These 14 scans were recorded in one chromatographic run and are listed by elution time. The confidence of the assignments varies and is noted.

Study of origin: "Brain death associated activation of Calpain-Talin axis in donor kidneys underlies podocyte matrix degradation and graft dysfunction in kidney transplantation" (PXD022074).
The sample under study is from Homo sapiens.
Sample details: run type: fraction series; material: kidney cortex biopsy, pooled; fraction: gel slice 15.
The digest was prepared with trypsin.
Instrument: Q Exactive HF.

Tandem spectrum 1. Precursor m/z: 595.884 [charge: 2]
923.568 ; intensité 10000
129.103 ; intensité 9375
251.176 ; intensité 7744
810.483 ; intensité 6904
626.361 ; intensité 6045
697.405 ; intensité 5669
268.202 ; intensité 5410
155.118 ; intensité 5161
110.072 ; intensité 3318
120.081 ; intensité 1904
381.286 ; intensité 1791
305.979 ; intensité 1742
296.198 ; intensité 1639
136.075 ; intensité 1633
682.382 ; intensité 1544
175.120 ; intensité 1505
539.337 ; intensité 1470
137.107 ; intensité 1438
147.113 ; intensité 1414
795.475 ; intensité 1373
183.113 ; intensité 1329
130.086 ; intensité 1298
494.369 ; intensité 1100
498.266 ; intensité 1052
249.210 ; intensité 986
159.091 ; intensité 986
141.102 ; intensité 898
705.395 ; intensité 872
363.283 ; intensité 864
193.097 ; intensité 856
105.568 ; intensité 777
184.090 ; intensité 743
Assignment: (+26.02)-IKIIAPPERK - 60%
Explained peaks:
y1	147.113
y5	626.361
y6	697.405
y7	810.483
y8	923.568
b2	268.202
b3	381.286
b4	494.369
y1-H2O	129.103
y1-NH3	130.086
b2-NH3	251.176

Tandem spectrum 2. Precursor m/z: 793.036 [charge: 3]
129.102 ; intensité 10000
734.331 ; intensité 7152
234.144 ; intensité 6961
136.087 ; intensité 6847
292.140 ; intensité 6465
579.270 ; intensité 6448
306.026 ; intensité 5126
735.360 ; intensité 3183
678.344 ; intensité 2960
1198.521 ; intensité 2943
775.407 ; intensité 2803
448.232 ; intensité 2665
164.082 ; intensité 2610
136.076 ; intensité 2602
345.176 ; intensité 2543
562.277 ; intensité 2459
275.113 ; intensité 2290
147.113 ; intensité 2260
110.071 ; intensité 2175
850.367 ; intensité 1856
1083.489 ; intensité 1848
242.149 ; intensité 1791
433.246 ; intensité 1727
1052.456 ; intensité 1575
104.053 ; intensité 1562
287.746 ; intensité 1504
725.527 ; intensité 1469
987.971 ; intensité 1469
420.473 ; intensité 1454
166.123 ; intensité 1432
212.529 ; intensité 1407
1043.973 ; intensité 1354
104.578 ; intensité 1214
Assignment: (+26.02)-HQGVMVGMGQKDSYVGDEAQSK - 85%
Explained peaks:
y1	147.113
y2	234.144
y4	433.246
y5	562.277
y7	734.331
y10	1083.489
y11	1198.521
b1	164.082
b2	292.140
b4	448.232
b5	579.270
b6	678.344
b7	735.360
y1-H2O	129.102
y3-NH3	345.176
b2-NH3	275.113
a1	136.087
imm. M	104.053
imm. H	110.071
imm. Y	136.076

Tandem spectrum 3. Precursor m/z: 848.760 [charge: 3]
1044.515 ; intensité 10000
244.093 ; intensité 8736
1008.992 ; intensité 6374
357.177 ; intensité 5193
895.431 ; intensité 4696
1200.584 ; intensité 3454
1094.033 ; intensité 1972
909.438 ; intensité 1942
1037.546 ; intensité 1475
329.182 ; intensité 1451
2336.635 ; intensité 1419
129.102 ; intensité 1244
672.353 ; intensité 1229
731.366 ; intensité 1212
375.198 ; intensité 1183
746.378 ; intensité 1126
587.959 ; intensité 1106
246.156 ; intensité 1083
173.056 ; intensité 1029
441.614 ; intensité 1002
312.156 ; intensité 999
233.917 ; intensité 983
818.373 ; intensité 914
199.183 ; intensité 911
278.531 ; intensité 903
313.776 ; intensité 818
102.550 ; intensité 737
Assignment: GDALVAGGIC(+57.02)QTSIYKYQKDEAR as its M+1 isotope - 99%
Explained peaks:
y2	246.156
y3	375.198
y6	746.378
y7	909.438
y8	1037.546
y9	1200.584
y14(2+)	895.431
y17(2+)	1008.992
y18(2+)	1044.515
y19(2+)	1094.033
b2	173.056
b3	244.093
b4	357.177
a4	329.182

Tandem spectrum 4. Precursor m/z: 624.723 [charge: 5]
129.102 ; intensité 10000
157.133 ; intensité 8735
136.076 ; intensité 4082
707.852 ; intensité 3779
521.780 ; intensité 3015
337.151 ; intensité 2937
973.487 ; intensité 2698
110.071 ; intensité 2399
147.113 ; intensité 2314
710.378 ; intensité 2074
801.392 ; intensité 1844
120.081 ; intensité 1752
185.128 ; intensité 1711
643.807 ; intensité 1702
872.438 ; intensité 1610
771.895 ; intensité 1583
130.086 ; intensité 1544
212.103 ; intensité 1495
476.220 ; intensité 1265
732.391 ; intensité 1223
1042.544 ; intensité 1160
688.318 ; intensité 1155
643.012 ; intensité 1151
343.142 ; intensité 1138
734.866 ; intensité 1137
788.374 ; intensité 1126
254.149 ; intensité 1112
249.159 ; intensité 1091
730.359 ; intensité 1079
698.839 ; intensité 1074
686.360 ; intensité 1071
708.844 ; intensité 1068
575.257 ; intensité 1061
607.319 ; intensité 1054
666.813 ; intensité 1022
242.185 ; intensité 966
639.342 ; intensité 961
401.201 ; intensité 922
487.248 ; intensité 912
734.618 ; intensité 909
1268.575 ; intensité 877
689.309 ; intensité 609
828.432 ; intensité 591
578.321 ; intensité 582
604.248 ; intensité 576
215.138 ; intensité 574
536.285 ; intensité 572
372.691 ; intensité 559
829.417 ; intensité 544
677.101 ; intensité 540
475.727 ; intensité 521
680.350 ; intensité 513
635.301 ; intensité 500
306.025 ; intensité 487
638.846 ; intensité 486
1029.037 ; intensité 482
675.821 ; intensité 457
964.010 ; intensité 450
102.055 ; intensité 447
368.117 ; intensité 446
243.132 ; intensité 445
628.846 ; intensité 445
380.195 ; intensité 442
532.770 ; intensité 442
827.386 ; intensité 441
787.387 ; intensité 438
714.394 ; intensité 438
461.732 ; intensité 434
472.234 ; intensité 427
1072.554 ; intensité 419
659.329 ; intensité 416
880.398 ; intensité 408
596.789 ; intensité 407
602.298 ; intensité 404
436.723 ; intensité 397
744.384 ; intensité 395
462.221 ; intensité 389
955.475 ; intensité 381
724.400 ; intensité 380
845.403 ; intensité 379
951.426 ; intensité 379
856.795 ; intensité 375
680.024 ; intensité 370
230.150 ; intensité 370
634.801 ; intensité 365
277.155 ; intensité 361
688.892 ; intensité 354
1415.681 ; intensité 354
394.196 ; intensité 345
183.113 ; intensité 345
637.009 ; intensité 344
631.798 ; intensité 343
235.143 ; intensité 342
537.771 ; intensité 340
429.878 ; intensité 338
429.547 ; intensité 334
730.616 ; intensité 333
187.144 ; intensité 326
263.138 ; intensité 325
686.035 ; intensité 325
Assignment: ALNDHHVYLEGTLLKPNMVTAGHAC(+57.02)TKK as its M+1 isotope - 90%
Explained peaks:
y1	147.113
y4	536.285
y5	607.319
y6	744.384
y6(2+)	372.691
y7	801.392
y7(2+)	401.201
y8	872.438
y8(2+)	436.723
y9	973.487
y9(2+)	487.248
y10	1072.554
y11(2+)	602.298
y12(2+)	659.329
y13(2+)	707.852
y13(3+)	472.234
y14(2+)	771.895
y15(2+)	828.432
y18(2+)	964.010
y18(3+)	643.012
y19(3+)	686.035
y23(3+)	856.795
b2	185.128
b6	688.318
b7	787.387
b7(2+)	394.196
b7(3+)	263.138
b8(2+)	475.727
b10(2+)	596.789
b12(2+)	675.821
b17(3+)	639.342
y1-H2O	129.102
y1-NH3	130.086
y9-H2O	955.475
y13-H2O(2+)	698.839
b12-H2O(2+)	666.813
a2	157.133
int TL-CO	187.144
int PN	212.103
int TL	215.138
int TK	230.150
int LK	242.185
int LE	243.132
int YL-CO	249.159
int YL	277.155
int PNM	343.142
imm. E	102.055
imm. H	110.071
imm. Y	136.076

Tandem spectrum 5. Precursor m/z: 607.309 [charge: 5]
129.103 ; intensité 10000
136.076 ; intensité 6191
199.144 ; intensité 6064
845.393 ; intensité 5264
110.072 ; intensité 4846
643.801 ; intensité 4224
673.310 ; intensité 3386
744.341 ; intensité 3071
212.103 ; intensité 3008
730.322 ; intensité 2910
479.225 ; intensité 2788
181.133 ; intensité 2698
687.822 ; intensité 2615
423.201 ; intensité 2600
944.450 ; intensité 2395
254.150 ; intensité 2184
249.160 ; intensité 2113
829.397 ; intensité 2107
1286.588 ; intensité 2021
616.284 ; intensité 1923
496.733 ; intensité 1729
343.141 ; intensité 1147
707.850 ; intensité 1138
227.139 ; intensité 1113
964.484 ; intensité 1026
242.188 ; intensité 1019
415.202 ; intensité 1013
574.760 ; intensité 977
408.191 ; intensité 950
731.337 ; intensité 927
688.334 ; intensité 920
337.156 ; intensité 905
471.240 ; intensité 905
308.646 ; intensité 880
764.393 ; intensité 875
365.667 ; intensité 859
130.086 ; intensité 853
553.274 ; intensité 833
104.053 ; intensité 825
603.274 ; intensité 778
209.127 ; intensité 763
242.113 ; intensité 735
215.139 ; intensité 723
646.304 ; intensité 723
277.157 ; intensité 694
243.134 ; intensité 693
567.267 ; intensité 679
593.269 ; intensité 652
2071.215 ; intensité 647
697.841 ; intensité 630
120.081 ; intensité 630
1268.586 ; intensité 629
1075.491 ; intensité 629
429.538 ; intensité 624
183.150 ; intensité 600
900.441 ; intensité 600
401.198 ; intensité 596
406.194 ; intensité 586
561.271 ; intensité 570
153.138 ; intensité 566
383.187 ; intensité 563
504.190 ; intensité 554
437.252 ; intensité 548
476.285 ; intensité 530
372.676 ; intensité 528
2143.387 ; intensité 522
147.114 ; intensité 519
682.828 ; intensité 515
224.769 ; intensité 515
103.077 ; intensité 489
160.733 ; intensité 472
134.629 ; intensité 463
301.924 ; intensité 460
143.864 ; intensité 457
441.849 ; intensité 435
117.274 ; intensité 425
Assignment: (+42.01)-ALNDHHVYLEGTLLKPNMVTAGHAC(+57.02)TK - 90%
Explained peaks:
y1	147.114
y3	408.191
y4	479.225
y5	616.284
y5(2+)	308.646
y6	673.310
y6(2+)	337.156
y7	744.341
y7(2+)	372.676
y8	845.393
y8(2+)	423.201
y9	944.450
y10	1075.491
y12	1286.588
y12(2+)	643.801
y12(3+)	429.538
y13(2+)	707.850
y14(2+)	764.393
y18(2+)	964.484
b2	227.139
b5	593.269
b6	730.322
b6(2+)	365.667
b7	829.397
b7(2+)	415.202
b8(2+)	496.733
b9(2+)	553.274
b11(2+)	646.304
y1-H2O	129.103
y1-NH3	130.086
y12-H2O	1268.586
b2-H2O	209.127
b7-H2O(2+)	406.194
b12-H2O(2+)	687.822
a2	199.144
int PN	212.103
int TL	215.139
int LK	242.188
int LE	243.134
int YL-CO	249.160
int YL	277.157
int PNM	343.141
int KPNM	471.240
int NDHH	504.190
imm. M	104.053
imm. H	110.072
imm. Y	136.076

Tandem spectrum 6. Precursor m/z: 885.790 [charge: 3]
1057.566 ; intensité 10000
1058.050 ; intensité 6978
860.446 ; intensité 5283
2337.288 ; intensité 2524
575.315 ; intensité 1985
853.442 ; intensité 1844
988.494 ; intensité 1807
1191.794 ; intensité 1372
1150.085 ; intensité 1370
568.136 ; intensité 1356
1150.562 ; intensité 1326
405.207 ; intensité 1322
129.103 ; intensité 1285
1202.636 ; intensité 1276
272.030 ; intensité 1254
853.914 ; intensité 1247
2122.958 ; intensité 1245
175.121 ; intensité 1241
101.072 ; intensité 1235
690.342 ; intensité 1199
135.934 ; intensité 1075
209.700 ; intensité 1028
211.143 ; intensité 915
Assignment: LDQGGAPLAGTNKETTIQGLDGLSE(+14.02)R - 40%
Explained peaks:
y1	175.121
y3	405.207
y5	575.315
y6	690.342
y8	860.446
y9	988.494
y11	1202.636
y20(2+)	1057.566
y23(2+)	1150.085
int PL	211.143
imm. Q	101.072

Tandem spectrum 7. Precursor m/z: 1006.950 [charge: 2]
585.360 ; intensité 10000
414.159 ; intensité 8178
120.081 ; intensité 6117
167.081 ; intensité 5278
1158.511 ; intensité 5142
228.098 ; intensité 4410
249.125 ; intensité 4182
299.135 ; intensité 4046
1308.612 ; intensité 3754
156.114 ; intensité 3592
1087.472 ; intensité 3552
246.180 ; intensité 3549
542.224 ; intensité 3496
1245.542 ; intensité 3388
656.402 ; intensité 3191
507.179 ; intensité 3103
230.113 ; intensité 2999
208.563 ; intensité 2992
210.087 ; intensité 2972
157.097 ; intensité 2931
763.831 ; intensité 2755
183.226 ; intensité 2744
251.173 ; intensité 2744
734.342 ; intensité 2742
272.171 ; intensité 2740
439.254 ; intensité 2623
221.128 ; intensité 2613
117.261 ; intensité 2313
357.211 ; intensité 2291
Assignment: (+42.01)-AANDAGYFNDEM(+15.99)APIEVK - 40%
Explained peaks:
y2	246.180
y5	585.360
y6	656.402
y11	1308.612
b3	299.135
b4	414.159
b6	542.224
y3-H2O	357.211
b2-H2O	167.081
a2	157.097
int PIEV	439.254
imm. F	120.081

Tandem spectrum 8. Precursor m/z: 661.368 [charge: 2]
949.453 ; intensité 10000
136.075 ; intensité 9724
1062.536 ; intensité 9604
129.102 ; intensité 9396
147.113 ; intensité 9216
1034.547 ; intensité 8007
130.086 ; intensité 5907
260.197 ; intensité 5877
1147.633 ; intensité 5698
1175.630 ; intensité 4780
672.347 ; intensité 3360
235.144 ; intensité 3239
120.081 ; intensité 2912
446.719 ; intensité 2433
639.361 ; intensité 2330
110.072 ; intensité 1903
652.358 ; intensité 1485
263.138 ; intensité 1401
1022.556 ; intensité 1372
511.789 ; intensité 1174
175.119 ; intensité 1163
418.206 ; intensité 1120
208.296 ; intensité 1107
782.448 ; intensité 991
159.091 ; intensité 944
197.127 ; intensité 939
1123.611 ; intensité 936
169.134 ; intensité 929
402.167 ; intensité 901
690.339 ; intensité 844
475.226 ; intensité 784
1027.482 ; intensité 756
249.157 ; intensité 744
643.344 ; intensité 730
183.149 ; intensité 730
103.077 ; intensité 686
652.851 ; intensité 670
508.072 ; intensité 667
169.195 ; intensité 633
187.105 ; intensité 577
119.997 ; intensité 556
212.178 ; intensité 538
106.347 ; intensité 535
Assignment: (+42.01)-RTPFGAYGGLLK - 85%
Explained peaks:
y1	147.113
y2	260.197
y10	1022.556
y10(2+)	511.789
y11	1123.611
b6	672.347
b7(2+)	418.206
b8(2+)	446.719
b9	949.453
b9(2+)	475.226
b10	1062.536
b11	1175.630
y1-H2O	129.102
y1-NH3	130.086
a10	1034.547
a11	1147.633
prec-H2O(2+)	652.358
prec-NH3(2+)	652.851
imm. F	120.081
imm. Y	136.075

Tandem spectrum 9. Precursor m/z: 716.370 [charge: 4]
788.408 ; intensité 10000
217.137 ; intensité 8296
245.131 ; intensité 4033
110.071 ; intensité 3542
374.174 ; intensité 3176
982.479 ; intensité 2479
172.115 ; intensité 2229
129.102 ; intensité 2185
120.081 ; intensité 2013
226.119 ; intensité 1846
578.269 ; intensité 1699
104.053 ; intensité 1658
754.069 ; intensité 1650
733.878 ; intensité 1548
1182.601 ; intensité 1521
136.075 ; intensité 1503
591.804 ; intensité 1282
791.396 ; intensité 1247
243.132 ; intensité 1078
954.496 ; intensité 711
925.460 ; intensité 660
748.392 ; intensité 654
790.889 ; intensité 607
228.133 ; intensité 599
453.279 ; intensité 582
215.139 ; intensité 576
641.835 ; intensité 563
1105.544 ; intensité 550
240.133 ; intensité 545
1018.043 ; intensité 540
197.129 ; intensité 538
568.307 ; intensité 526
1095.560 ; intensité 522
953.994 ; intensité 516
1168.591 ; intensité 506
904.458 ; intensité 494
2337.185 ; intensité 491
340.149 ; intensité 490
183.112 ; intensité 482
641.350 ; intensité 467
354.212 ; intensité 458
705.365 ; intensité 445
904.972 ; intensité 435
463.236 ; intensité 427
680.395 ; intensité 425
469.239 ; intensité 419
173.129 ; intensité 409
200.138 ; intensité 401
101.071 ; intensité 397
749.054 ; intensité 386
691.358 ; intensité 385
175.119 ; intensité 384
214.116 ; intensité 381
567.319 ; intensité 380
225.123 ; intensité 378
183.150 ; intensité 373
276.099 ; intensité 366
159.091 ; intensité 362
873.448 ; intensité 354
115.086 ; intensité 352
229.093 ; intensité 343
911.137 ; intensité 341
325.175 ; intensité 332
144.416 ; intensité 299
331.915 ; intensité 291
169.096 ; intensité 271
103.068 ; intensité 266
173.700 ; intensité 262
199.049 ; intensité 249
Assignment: MLEIDPQKVNINGGAVSLGHPIGMSGAR as its M+1 isotope - 45%; else MLEIDPQ(+0.98)KVNINGGAVSLGHPIGMSGAR - 40%
Explained peaks under the best match:
y1	175.119
y6	578.269
y7	691.358
y8	788.408
y9	925.460
y9(2+)	463.236
y10	982.479
y11	1095.560
y12	1182.601
y12(2+)	591.804
y15(2+)	705.365
y16(2+)	733.878
y17(2+)	790.889
y19(2+)	904.458
y20(2+)	953.994
y21(2+)	1018.043
y23(3+)	754.069
b2	245.131
b3	374.174
b10	1168.591
b11(2+)	641.350
b4-H2O	469.239
a2	217.137
prec(3+)	954.496
int NI-CO	200.138
int VN	214.116
int LE-CO	215.139
int LE-H2O	225.123
int PQ	226.119
int NI	228.133
int NGG	229.093
int LE	243.132
int GMS	276.099
int PQK	354.212
int PQKV	453.279
int PQKVN	567.319
imm. Q	101.071
imm. M	104.053
imm. H	110.071
y17(2+)+i	791.396

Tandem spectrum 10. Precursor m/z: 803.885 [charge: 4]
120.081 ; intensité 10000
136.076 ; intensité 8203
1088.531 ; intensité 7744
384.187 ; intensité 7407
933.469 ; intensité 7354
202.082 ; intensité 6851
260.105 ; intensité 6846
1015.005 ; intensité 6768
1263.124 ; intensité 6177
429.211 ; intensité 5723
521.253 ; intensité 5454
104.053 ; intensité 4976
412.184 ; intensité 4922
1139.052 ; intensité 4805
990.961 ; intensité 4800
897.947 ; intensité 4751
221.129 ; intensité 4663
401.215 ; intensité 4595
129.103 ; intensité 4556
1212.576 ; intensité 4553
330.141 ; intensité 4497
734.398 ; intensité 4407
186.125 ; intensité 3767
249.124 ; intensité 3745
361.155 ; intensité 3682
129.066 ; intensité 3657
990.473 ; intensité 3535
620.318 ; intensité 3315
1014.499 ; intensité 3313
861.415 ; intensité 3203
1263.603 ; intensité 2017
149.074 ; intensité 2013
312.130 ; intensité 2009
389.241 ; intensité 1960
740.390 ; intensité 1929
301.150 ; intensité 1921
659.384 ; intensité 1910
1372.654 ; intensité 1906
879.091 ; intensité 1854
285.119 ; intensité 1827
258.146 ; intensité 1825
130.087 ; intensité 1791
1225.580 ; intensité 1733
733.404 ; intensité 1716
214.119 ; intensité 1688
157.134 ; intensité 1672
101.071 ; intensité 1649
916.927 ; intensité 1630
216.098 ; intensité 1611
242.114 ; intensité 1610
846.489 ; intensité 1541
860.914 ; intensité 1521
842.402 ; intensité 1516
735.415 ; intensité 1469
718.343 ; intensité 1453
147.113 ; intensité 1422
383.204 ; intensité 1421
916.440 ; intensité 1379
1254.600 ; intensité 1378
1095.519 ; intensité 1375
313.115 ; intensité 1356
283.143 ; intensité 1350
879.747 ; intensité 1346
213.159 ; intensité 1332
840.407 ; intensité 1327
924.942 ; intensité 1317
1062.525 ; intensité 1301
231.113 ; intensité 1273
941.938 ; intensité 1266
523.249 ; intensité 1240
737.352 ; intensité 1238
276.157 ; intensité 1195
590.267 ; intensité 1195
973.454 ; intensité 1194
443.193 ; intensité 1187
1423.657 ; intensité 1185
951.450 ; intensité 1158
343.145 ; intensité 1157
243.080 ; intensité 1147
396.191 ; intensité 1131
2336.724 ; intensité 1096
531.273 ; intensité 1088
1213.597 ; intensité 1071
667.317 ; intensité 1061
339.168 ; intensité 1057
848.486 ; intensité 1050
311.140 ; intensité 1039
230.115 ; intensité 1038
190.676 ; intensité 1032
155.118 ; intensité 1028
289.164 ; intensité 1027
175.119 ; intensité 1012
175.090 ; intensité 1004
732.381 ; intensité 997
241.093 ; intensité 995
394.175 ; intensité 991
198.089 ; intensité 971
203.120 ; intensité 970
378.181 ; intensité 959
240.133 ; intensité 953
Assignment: AGSNVMQTFTFYASEDKLEN(+0.98)RGNYVLEK - 50%; else AGSNVMQTFTFYASEDKLENRGN(+0.98)YVLEK - 40%
Explained peaks under the best match:
y1	147.113
y2	276.157
y3	389.241
y15(2+)	897.947
y16(2+)	933.469
y17(2+)	1015.005
y18(2+)	1088.531
y19(2+)	1139.052
y20(2+)	1212.576
y21(2+)	1263.124
y21(3+)	842.402
b2	129.066
b3	216.098
b4	330.141
b5	429.211
y1-H2O	129.103
y1-NH3	130.087
y2-H2O	258.146
y16-NH3(2+)	924.942
y21-NH3(2+)	1254.600
b3-H2O	198.089
b4-H2O	312.130
b4-NH3	313.115
b5-NH3	412.184
a2	101.071
a5	401.215
int NV-CO	186.125
int SN	202.082
int VL	213.159
int NV	214.119
int TF-CO	221.129
int QT	230.115
int TF-H2O	231.113
int TF	249.124
int MQ	260.105
int FY-CO	283.143
int SNV	301.150
int FY	311.140
int MQT-H2O	343.145
int MQT	361.155
int FTF-H2O	378.181
int FTF	396.191
imm. M	104.053
imm. F	120.081
imm. Y	136.076

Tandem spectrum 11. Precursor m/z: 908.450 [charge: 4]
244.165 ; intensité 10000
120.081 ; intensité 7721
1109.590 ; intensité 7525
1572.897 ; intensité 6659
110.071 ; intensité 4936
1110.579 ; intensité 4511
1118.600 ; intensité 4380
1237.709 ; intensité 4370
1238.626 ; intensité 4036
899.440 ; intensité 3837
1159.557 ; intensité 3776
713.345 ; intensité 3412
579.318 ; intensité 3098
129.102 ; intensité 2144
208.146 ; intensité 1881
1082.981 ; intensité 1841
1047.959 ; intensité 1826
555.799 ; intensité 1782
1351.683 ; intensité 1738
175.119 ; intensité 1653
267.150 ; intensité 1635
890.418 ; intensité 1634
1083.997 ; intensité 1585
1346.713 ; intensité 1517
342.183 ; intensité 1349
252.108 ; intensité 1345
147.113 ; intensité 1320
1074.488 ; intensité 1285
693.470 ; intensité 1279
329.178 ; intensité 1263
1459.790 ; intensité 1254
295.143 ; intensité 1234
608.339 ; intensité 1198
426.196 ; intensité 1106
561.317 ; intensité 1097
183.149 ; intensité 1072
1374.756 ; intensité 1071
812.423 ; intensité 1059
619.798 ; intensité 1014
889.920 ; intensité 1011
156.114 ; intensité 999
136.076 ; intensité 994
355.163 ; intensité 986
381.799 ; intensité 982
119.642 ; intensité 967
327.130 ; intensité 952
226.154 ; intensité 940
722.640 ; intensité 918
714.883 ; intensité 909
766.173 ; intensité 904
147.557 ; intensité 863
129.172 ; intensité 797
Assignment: HNAAFC(+57.02)YKLPDNVTFEEGALIEPLSVGIHAC(+57.02)R as its M+2 isotope - 75%; else HNAAFC(+57.02)YKLPDN(+0.98)VTFEEGALIEPLSVGIHAC(+57.02)R as its M+1 isotope - 15%
Explained peaks under the best match:
y1	175.119
y6	713.345
y7	812.423
y8	899.440
y10	1109.590
y11	1238.626
b2	252.108
b15(2+)	889.920
b19(2+)	1082.981
b19-NH3(2+)	1074.488
int PDN	327.130
int PDNV	426.196
imm. H	110.071
imm. F	120.081
imm. Y	136.076
b15(2+)+i	890.418

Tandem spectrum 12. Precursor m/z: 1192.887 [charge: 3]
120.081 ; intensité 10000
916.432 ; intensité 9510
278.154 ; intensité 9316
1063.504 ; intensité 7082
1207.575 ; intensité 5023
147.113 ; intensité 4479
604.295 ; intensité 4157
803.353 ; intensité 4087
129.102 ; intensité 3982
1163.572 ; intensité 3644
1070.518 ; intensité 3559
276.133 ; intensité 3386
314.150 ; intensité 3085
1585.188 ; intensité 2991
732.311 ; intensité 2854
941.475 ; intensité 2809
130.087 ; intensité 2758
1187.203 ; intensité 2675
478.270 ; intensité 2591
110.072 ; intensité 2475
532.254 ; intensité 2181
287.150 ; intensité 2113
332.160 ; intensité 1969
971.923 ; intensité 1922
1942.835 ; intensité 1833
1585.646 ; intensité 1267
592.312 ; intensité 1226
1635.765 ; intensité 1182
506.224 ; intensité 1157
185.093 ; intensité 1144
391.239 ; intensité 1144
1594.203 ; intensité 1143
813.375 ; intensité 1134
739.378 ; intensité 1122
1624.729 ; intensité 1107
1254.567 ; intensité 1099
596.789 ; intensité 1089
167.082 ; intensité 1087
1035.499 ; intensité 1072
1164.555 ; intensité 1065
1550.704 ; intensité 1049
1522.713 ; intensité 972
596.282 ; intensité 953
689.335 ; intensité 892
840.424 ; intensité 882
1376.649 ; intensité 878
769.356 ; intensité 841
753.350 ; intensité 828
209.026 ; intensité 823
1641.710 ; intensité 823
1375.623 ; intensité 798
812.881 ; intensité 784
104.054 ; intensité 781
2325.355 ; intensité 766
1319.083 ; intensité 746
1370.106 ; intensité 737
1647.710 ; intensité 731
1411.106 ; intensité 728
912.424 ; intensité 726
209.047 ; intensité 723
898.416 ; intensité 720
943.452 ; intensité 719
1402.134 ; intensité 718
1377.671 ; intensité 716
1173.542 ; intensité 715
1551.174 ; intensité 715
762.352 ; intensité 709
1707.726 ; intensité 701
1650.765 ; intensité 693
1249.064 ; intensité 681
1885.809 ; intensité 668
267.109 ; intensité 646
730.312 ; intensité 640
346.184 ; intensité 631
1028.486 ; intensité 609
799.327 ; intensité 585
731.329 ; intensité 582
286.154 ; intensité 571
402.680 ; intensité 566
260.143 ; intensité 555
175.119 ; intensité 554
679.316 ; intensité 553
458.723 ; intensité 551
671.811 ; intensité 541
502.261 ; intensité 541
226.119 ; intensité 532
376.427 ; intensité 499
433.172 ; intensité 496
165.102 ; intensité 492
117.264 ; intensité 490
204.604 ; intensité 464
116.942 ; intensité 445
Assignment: (+42.01)-FRC(+57.02)PEALFQPSFLGMESC(+57.02)GIHETTFNSIMK - 85%
Explained peaks:
y1	147.113
y2	278.154
y3	391.239
y4	478.270
y5	592.312
y6	739.378
y7	840.424
y8	941.475
y9	1070.518
y10	1207.575
y10(2+)	604.295
y12	1377.671
y12(2+)	689.335
y13(2+)	769.356
y14	1624.729
y14(2+)	812.881
b2	346.184
b3	506.224
b5	732.311
b6	803.353
b7	916.432
b7(2+)	458.723
b8	1063.504
b8(2+)	532.254
b9(2+)	596.282
b11	1375.623
b12	1522.713
b15(2+)	912.424
y1-H2O	129.102
y1-NH3	130.087
y2-H2O	260.143
y22-NH3(2+)	1249.064
b7-H2O	898.416
b9-H2O	1173.542
b11-H2O(2+)	679.316
b12-NH3(2+)	753.350
b24-NH3(2+)	1411.106
b27-NH3(2+)	1585.188
b28-NH3(2+)	1641.710
prec-NH3(3+)	1187.203
int PS-H2O	167.082
int PS	185.093
int QP	226.119
int HE	267.109
int FQ	276.133
int PSF-H2O	314.150
int PSF	332.160
imm. M	104.054
imm. H	110.072
imm. F	120.081
b9(2+)+i	596.789

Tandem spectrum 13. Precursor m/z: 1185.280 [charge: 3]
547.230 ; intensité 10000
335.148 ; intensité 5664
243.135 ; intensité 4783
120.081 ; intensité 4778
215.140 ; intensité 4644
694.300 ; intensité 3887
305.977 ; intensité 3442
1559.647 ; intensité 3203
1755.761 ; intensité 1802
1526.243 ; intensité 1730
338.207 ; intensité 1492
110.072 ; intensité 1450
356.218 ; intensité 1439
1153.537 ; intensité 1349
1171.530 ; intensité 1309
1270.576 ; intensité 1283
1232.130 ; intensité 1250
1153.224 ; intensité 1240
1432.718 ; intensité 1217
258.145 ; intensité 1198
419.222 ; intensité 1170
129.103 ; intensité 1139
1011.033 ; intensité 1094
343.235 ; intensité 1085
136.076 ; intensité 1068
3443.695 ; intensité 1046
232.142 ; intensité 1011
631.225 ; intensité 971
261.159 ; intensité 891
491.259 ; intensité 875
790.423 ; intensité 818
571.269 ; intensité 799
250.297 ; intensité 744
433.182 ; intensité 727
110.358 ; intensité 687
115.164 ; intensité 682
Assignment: EILFSVDSSIN(+0.98)QSIGGVILFHETLYQKDSQGK - 15%; else EILFSVDSSINQSIGGVILFHETLYQKDSQGK as its M+1 isotope - 15%; else EILFSVDSSINQSIGGVILFHETLYQ(+0.98)KDSQGK - 15%
Explained peaks under the best match:
y4	419.222
y22(2+)	1232.130
y28(2+)	1526.243
b2	243.135
b3	356.218
y1-H2O	129.103
b3-H2O	338.207
a2	215.140
int SIG	258.145
imm. H	110.072
imm. F	120.081
imm. Y	136.076

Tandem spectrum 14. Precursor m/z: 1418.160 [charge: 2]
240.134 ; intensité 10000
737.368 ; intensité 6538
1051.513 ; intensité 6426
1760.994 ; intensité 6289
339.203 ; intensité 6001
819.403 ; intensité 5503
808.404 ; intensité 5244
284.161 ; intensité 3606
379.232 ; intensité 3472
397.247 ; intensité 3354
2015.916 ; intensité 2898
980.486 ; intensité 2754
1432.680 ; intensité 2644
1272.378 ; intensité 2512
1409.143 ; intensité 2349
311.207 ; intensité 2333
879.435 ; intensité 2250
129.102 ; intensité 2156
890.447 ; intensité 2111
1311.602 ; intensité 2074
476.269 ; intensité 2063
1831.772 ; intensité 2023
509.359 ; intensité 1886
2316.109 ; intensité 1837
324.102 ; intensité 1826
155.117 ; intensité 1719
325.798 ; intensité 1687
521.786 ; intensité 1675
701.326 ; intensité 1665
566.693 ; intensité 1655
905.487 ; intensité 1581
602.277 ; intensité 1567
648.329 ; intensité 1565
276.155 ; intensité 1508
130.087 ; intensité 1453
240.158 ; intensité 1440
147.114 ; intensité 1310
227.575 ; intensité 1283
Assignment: (+26.02)-EKLC(+57.02)YVALDFENEM(+15.99)ATAASSSSLEK - 45%
Explained peaks:
y1	147.114
y2	276.155
y4	476.269
y7	737.368
y8	808.404
y9	879.435
y10	980.486
y11	1051.513
b2	284.161
b3	397.247
b6	819.403
b7	890.447
y1-H2O	129.102
y1-NH3	130.087
b3-H2O	379.232
prec-H2O(2+)	1409.143
int C(+57.02)Y	324.102